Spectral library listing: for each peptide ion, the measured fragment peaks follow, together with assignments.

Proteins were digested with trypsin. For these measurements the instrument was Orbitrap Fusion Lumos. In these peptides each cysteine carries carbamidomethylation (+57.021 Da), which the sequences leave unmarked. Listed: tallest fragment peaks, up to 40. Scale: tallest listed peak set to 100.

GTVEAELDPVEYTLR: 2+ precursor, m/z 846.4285
159.076   1.8% = b2
175.119   4.6% = y1
183.076   1.9% = EA-H2O internal
197.128   1.6% = PV internal
201.087   3.5% = EA internal
201.122   2.5% = TV internal
229.118   6.9% = VE internal
240.134   13.2% = b3-H2O
258.145   1.6% = b3
270.109   1.6%
288.202   2.0% = y2
300.154   3.3% = VEA internal
312.118   1.7% = EAE-H2O internal
312.153   1.7% = DPV internal
323.135   1.9%
326.170   2.8% = LDP internal
330.128   1.9% = EAE internal
341.146   2.9%
359.196   1.8%
369.177   2.9% = b4-H2O
387.188   3.2% = b4
389.250   2.9% = y3
429.197   1.7% = VEAE internal
440.210   3.8% = b5-H2O
458.224   1.7% = b5
470.185   1.5%
552.313   8.4% = y4
569.255   3.2% = b6-H2O
681.350   5.3% = y5
833.453   1.9%
860.455   3.5% = y7-NH3
877.476   100.0% = y7
975.484   1.6% = y8-NH3
992.503   25.2% = y8
1105.587   18.4% = y9
1216.621   1.8% = y10-H2O
1234.630   15.9% = y10
1305.665   15.7% = y11
1416.702   1.5% = y12-H2O
1434.707   6.4% = y12
Confidence: 0.99